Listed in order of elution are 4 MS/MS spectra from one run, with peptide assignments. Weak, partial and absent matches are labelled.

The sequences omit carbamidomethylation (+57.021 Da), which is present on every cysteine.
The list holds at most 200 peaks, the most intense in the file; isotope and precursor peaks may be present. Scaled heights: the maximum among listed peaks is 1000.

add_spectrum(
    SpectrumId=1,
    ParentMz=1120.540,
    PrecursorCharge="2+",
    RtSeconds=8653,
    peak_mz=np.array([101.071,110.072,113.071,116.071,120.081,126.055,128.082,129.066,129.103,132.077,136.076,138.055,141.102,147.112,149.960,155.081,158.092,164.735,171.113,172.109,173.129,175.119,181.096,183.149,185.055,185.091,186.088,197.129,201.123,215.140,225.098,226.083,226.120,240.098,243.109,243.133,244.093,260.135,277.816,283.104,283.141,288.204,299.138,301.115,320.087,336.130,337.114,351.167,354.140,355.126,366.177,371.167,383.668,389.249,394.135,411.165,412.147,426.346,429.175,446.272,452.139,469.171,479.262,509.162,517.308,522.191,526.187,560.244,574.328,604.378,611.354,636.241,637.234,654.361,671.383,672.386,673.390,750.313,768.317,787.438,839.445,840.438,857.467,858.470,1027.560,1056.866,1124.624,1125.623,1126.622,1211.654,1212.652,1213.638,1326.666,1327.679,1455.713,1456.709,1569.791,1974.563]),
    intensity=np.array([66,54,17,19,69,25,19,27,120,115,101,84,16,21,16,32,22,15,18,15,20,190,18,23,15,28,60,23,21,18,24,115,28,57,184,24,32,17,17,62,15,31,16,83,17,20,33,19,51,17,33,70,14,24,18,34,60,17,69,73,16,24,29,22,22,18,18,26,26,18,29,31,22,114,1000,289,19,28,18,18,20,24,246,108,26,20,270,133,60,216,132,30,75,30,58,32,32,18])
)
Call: NQQDGQLEDSPGLWPGAGTIR as its M+1 isotope
Conf.: favoured, 65%
Other candidates: NQQDGQ(deam)LEDSPGLWPGAGTIR (outside chance, 20%); something else (outside chance, 15%)
Species: Homo sapiens
What each peak is under the best match:
mz,ion
175.119,y_1
288.204,y_2
389.249,y_3
446.272,y_4
517.308,y_5
574.328,y_6
671.383,y_7
857.467,y_8
1027.560,y_10
1124.624,y_11
1211.654,y_12
1326.666,y_13
1455.713,y_14
243.109,b_2
371.167,b_3
158.092,y_1-NH3
654.361,y_7-NH3
839.445,y_8-H2O
840.438,y_8-NH3
225.098,b_2-H2O
226.083,b_2-NH3
354.140,b_3-NH3
469.171,b_4-NH3
526.187,b_5-NH3
129.066,int GA
155.081,int PG
171.113,int GL
185.091,int SP
186.088,int GQ
197.129,int TI-H2O
215.140,int TI
226.120,int PGA
243.133,int LE
244.093,int QD
283.141,int PGAG
301.115,int QDG
429.175,int QQDG
101.071,Q immonium
672.386,y_7 13C
673.390,y_7 13C2
858.470,y_8 13C
1125.623,y_11 13C
1126.622,y_11 13C2
1212.652,y_12 13C
1327.679,y_13 13C
1456.709,y_14 13C

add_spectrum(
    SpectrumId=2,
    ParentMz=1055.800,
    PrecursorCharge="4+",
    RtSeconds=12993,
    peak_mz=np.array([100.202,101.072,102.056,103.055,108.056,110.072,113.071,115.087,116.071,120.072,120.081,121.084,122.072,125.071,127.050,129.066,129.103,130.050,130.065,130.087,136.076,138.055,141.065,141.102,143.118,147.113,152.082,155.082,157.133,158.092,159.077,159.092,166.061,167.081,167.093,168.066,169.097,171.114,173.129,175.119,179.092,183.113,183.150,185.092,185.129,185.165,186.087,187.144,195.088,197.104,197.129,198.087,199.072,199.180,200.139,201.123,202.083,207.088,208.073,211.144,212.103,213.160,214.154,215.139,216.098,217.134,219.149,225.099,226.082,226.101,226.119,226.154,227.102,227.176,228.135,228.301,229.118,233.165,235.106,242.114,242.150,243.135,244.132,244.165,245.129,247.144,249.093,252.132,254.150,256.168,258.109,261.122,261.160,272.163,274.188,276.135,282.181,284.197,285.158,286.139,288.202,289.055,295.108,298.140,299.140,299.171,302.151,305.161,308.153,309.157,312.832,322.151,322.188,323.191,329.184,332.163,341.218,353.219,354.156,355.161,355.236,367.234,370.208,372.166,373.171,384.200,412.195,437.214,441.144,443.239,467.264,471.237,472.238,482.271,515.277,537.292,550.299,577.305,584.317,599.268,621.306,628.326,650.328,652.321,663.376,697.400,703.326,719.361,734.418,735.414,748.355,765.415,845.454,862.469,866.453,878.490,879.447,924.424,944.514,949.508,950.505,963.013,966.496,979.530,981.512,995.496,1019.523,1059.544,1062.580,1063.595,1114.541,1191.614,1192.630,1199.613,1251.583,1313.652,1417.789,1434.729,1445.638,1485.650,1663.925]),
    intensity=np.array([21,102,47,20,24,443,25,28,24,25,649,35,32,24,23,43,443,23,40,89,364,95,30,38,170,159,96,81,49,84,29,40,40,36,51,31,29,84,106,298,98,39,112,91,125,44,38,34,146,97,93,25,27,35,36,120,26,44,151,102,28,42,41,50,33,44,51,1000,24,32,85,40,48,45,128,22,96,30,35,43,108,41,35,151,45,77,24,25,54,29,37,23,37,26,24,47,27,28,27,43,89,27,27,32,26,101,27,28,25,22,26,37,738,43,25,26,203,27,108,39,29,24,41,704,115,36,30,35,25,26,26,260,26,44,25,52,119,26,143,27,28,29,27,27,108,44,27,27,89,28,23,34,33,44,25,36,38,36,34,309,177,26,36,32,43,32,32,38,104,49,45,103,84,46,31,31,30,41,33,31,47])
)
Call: SHFVLIAGEPLREPVIQHGPFVM(ox)NTNEEISQAILDFR
Conf.: probable, 90%
Other candidates: n/a
Species: Homo sapiens | Order not fixed by the main ion series: S1-H2, A7-L11, R12-T25, N26-E27
What each peak is:
mz,ion
175.119,y_1
322.188,y_2
437.214,y_3
550.299,y_4
663.376,y_5
734.418,y_6
862.469,y_7
949.508,y_8
1062.580,y_9
1191.614,y_10
1434.729,y_12
1019.523,y_26^3
225.099,b_2
372.166,b_3
471.237,b_4
584.317,b_5
697.400,b_6
158.092,y_1-NH3
305.161,y_2-NH3
845.454,y_7-NH3
652.321,y_11-NH3^2
207.088,b_2-H2O
354.156,b_3-H2O
765.415,b_14-NH3^2
197.104,a_2
443.239,a_4
129.066,int AG
155.082,int GP
157.133,int IA-CO
167.093,int HG-CO
173.129,int IS-CO
183.113,int IS-H2O
183.150,int PL-CO
185.129,int IA
185.165,int VL-CO
195.088,int HG
197.129,int PV
198.087,int NT-H2O
199.180,int LI-CO
201.123,int IS
211.144,int PL
213.160,int VL
214.154,int IQ-CO
215.139,int EI-CO
216.098,int NT
217.134,int PF-CO
219.149,int FV-CO
227.102,int EP
227.176,int LI
229.118,int LD
242.150,int IQ
243.135,int EI
245.129,int PF
247.144,int FV
258.109,int AGE
302.151,int GPF
329.184,int ISQ
341.218,int VIQ
355.161,int AGEP
355.236,int LIAG
384.200,int HFV
482.271,int REPV
101.072,Q immonium
102.056,E immonium
110.072,H immonium
120.081,F immonium
121.084,F immonium 13C
226.101,b_2 13C
323.191,y_2 13C
373.171,b_3 13C
472.238,b_4 13C
950.505,y_8 13C

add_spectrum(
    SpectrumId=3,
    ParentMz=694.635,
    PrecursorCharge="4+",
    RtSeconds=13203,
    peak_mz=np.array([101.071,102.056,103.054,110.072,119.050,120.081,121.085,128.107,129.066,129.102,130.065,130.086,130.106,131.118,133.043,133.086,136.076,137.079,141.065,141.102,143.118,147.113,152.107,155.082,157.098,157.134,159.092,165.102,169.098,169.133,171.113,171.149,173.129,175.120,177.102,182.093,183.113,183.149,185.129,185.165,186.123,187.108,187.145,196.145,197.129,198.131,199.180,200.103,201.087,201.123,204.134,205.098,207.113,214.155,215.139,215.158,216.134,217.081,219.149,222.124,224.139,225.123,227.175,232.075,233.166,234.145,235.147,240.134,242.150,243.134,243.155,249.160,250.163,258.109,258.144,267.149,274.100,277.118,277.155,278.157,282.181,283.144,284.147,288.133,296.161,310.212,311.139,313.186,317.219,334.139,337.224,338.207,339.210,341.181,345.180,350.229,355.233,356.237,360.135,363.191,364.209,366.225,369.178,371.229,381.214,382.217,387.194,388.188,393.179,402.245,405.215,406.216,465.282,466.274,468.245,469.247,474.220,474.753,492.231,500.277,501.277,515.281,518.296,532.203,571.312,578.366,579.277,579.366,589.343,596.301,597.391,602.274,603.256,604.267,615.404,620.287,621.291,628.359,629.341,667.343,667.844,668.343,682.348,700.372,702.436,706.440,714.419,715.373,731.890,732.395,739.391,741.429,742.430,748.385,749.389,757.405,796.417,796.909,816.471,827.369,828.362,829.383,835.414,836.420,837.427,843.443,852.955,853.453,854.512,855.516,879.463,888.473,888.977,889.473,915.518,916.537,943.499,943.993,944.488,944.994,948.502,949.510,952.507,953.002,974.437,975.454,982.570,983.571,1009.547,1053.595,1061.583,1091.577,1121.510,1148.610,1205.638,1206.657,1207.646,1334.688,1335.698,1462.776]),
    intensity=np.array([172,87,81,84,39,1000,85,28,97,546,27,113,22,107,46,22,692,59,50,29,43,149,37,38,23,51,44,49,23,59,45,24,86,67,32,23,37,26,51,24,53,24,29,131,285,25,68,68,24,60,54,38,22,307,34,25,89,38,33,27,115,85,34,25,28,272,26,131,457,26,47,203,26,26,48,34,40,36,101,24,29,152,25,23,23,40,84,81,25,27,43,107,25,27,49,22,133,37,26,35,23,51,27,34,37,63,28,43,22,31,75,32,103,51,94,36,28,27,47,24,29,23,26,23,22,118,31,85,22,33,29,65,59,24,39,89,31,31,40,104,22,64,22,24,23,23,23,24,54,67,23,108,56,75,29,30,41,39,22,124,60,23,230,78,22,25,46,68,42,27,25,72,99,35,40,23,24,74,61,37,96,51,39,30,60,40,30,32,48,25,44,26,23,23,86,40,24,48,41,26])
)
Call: QLLQLYLQALEKEGSLLSKQEESK
Conf.: secure, 99%
Other candidates: n/a
Species: Homo sapiens | Order not fixed by the main ion series: Q1-L2, Q4-L7
What each peak is:
mz,ion
147.113,y_1
234.145,y_2
363.191,y_3
492.231,y_4
620.287,y_5
748.385,y_6
835.414,y_7
948.502,y_8
474.753,y_8^2
1061.583,y_9
1148.610,y_10
1205.638,y_11
1334.688,y_12
1462.776,y_13
731.890,y_13^2
796.417,y_14^2
852.955,y_15^2
888.473,y_16^2
952.507,y_17^2
242.150,b_2
355.233,b_3
129.102,y_1-H2O
130.086,y_1-NH3
216.134,y_2-H2O
345.180,y_3-H2O
474.220,y_4-H2O
602.274,y_5-H2O
603.256,y_5-NH3
879.463,y_16-H2O^2
943.499,y_17-H2O^2
943.993,y_17-NH3^2
224.139,b_2-H2O
225.123,b_2-NH3
337.224,b_3-H2O
338.207,b_3-NH3
465.282,b_4-H2O
578.366,b_5-H2O
741.429,b_6-H2O
854.512,b_7-H2O
982.570,b_8-H2O
101.071,a_1
214.155,a_2
157.134,int AL-CO
173.129,int SL-CO
183.113,int SL-H2O
185.129,int AL
199.180,int LL-CO
200.103,int QA
201.123,int SL
215.139,int LE-CO
217.081,int ES
227.175,int LL
240.134,int EK-H2O
243.134,int LE
249.160,int LY-CO
258.109,int QE
258.144,int EK
277.155,int LY
313.186,int LQA
371.229,int LEK
405.215,int QLY
518.296,int LQLY
102.056,E immonium
136.076,Y immonium
130.106,y_1-H2O 13C
137.079,Y immonium 13C
215.158,a_2 13C
235.147,y_2 13C
243.155,b_2 13C
250.163,int LY-CO 13C
278.157,int LY 13C
339.210,b_3-NH3 13C
356.237,b_3 13C
406.216,int QLY 13C
579.366,b_5-H2O 13C
621.291,y_5 13C
732.395,y_13^2 13C
742.430,b_6-H2O 13C
749.389,y_6 13C
836.420,y_7 13C
837.427,y_7 13C2
853.453,y_15^2 13C
855.516,b_7-H2O 13C
888.977,y_16^2 13C
889.473,y_16^2 13C2
944.488,y_17-NH3^2 13C
944.994,y_17-NH3^2 13C2
949.510,y_8 13C
953.002,y_17^2 13C
983.571,b_8-H2O 13C
1335.698,y_12 13C

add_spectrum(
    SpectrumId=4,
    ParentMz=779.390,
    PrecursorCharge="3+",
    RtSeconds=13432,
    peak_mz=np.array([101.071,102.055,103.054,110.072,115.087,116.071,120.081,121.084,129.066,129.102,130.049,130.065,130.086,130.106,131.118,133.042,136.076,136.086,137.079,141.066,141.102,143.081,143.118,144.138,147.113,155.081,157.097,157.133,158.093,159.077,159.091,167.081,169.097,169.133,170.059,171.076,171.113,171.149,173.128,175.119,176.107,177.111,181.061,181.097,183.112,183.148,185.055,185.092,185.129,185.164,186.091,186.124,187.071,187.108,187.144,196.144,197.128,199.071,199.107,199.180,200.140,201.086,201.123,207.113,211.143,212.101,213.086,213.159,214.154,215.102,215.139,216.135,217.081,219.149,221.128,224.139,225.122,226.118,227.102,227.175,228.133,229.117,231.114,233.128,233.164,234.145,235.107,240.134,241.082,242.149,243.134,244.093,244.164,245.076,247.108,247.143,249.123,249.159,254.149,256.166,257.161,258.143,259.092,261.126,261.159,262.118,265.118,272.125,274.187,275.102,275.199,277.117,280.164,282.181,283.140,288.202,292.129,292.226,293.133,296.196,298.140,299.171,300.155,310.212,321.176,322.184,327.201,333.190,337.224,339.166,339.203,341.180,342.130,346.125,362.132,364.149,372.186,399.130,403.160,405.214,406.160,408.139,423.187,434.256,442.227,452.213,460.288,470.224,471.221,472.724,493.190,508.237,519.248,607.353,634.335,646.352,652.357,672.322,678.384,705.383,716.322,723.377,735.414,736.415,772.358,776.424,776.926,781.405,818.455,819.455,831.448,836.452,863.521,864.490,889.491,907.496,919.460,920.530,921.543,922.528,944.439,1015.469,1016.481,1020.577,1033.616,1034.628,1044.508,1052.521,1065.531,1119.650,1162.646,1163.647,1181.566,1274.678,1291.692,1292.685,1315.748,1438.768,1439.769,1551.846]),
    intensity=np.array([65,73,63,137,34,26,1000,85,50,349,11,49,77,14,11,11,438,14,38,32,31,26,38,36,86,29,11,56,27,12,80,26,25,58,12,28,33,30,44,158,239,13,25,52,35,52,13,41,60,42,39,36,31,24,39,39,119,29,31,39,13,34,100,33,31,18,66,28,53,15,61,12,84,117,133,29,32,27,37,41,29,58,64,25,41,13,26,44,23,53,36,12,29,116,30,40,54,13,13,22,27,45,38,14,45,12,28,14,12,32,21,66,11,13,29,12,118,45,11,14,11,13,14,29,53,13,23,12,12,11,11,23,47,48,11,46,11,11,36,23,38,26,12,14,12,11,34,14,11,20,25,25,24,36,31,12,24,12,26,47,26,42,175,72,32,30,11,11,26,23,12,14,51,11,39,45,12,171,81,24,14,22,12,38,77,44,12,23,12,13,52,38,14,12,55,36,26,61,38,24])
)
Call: FTDEYQLFEELGKGAFSVVR as its M+1 isotope
Conf.: favoured, 75%
Other candidates: FTDEYQ(deam)LFEELGKGAFSVVR (outside chance, 10%)
Either deamidation, or the instrument picked a heavier isotope.
Species: Homo sapiens
What each peak is under the best match:
mz,ion
175.119,y_1
274.187,y_2
460.288,y_4
607.353,y_5
678.384,y_6
735.414,y_7
920.530,y_9
1033.616,y_10
1162.646,y_11
1291.692,y_12
646.352,y_12^2
1438.768,y_13
1551.846,y_14
776.424,y_14^2
249.123,b_2
364.149,b_3
493.190,b_4
158.093,y_1-NH3
257.161,y_2-NH3
1274.678,y_12-NH3
831.448,y_15-H2O^2
231.114,b_2-H2O
221.128,a_2
300.155,int ELG
346.125,int TDE
405.214,int YQL
406.160,int FEE
408.139,int DEY
519.248,int LFEE
101.071,Q immonium
102.055,E immonium
120.081,F immonium
136.076,Y immonium
121.084,F immonium 13C
137.079,Y immonium 13C
736.415,y_7 13C
776.926,y_14^2 13C
1034.628,y_10 13C
1163.647,y_11 13C
1292.685,y_12 13C
1439.769,y_13 13C

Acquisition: Sample from Homo sapiens. Sample conditions: strain: HUVEC (primary human umbilical vein endothelial cells); material: endothelial cells; treatment: interleukin 1-beta; extract: cytoplasmic fraction; method: Q Exactive, data-dependent acquisition, label-free. Digestion enzyme: trypsin. Acquired with HCD fragmentation.